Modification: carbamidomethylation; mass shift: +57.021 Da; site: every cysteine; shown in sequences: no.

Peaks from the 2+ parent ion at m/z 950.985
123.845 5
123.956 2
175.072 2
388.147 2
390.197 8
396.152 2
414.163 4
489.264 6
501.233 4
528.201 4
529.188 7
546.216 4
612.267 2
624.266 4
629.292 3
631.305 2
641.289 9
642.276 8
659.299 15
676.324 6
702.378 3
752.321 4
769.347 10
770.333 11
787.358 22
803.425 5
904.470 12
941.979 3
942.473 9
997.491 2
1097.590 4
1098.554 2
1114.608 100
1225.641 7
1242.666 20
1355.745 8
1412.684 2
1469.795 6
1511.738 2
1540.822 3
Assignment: SAN(+0.98)SANLQPITTNVVNEK (prob. 0.95)
Modifications: deamidation on N3
Formula: C79H133N23O31
Calculated monoisotopic mass: 1899.9538 Da
Bonds covered: 10 of 17
Interpreted peaks: 388.147 (internal-N(+0.98)SAN), 390.197 (y3), 414.163 (b5-H2O), 489.264 (y4), 528.201 (b6-H2O), 529.188 (b6-NH3), 546.216 (b6), 631.305 (a7), 641.289 (b7-H2O), 642.276 (b7-NH3), 659.299 (b7), 702.378 (y6), 769.347 (b8-H2O), 770.333 (b8-NH3), 787.358 (b8), 803.425 (y7), 904.470 (y8), 941.979 (parent-H2O++), 942.473 (parent-NH3++), 997.491 (b10), 1097.590 (y10-NH3), 1098.554 (b11), 1114.608 (y10), 1225.641 (y11-NH3), 1242.666 (y11), 1355.745 (y12), 1412.684 (b14), 1469.795 (y13), 1540.822 (y14)

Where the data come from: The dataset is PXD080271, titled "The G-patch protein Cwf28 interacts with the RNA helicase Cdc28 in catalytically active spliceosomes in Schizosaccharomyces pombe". The sample derives from Schizosaccharomyces pombe. The sample: strain: h- cwf28-TAP::KanMX4; genotype: Cwf28 C-terminally TAP-tagged; material: tandem affinity purification eluate from cells; treatment: bait: Cwf28-TAP; medium: YE + 5S, 32 °C; extract: tandem affinity purification, tryptic digest. The sample was digested using trypsin. Recorded with HCD fragmentation (instrument: LTQ Orbitrap Elite).